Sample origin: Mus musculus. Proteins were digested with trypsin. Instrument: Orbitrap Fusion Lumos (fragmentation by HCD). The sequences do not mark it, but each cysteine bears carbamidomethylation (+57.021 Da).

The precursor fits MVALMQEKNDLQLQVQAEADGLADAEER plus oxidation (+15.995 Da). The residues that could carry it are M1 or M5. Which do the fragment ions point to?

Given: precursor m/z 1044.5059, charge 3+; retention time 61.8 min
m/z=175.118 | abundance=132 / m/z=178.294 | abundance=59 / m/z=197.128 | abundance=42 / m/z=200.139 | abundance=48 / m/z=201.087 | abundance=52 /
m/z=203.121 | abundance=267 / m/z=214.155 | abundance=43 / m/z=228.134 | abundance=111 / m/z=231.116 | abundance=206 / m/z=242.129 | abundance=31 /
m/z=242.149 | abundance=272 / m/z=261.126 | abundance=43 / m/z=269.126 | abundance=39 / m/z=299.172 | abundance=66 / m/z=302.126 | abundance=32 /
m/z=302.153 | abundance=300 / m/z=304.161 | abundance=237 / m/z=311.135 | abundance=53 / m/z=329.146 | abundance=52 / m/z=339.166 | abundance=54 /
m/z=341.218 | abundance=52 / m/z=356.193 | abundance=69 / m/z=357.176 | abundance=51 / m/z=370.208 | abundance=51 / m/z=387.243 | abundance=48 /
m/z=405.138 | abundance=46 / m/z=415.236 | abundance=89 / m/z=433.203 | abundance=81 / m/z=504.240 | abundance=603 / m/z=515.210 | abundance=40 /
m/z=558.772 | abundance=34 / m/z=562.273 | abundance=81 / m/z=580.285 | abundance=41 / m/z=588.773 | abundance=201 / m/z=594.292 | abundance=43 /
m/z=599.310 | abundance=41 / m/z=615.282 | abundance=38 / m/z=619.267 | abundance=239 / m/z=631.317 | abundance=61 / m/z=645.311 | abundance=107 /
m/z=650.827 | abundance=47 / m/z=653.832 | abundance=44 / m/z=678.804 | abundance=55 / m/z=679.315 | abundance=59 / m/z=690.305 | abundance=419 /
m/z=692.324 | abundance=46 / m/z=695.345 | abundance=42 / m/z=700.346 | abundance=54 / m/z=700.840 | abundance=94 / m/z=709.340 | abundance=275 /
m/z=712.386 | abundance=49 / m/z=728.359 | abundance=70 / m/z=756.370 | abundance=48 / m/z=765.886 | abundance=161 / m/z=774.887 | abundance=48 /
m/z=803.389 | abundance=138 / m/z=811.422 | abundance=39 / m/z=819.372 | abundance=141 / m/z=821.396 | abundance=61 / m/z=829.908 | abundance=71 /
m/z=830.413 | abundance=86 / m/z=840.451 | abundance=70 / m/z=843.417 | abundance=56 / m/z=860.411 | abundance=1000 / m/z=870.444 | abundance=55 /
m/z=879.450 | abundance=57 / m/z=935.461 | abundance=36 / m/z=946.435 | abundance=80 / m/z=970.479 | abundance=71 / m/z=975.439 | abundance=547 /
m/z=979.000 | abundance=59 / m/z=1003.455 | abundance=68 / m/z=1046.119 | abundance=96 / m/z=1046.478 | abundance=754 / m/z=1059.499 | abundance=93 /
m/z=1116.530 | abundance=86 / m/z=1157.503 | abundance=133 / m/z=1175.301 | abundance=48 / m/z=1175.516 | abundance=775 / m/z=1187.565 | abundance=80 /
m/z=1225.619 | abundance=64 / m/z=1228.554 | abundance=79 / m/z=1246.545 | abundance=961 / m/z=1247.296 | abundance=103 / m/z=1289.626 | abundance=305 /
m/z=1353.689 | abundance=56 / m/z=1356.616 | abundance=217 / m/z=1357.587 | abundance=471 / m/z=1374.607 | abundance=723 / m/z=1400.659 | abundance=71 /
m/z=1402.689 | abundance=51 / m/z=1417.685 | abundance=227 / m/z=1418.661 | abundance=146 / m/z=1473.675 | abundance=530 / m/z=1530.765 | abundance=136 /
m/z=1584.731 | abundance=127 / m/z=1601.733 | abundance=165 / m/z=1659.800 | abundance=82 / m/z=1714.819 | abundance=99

Assigned site M5: MVALM[Oxidation]QEKNDLQLQVQAEADGLADAEER. The assignment to M5 agrees with b2 at 231.116, b3 at 302.153 and b4 at 415.236, while the assignment to M1 does not.

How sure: very strong
Fragment matches: y1 = 175.118, y2 = 304.161, y3 = 433.203, y4 = 504.240, y5 = 619.267, y6 = 690.305, y7 = 803.389, y8 = 860.411, y9 = 975.439, y10 = 1046.478, y11 = 1175.516, y12 = 1246.545, y13 = 1374.607, y14 = 1473.675, y15 = 1601.733, y16 = 1714.819, b2 = 231.116, b3 = 302.153, b4 = 415.236, b5 = 562.273, b7 = 819.372, b10^2 = 588.773, b11 = 1289.626, b11^2 = 645.311, b12 = 1417.685, b12^2 = 709.340, b13 = 1530.765, b13^2 = 765.886, b14^2 = 829.908, b15^2 = 879.450, b17^2 = 979.000, y11-H2O = 1157.503, y12-H2O = 1228.554, y13-H2O = 1356.616, y13-NH3 = 1357.587, y13-H2O^2 = 678.804, b11-CH4SO = 1225.619, b12-CH4SO = 1353.689, b12-NH3 = 1400.659, b12-H2O^2 = 700.346, b14-NH3^2 = 821.396, b15-H2O^2 = 870.444, b17-NH3^2 = 970.479, a2 = 203.121, a4 = 387.243, int(QV-CO) = 200.139, int(AE) = 201.087, int(LQ-CO) = 214.155, int(QV) = 228.134, int(LQ) = 242.149, int(LM[Oxidation]) = 261.126, int(VQA) = 299.172, int(QAE-H2O) = 311.135, int(QAE) = 329.146, int(LQV) = 341.218, int(QVQ) = 356.193, int(DLQ) = 357.176, int(QLQ) = 370.208, b14^2 iso1 = 830.413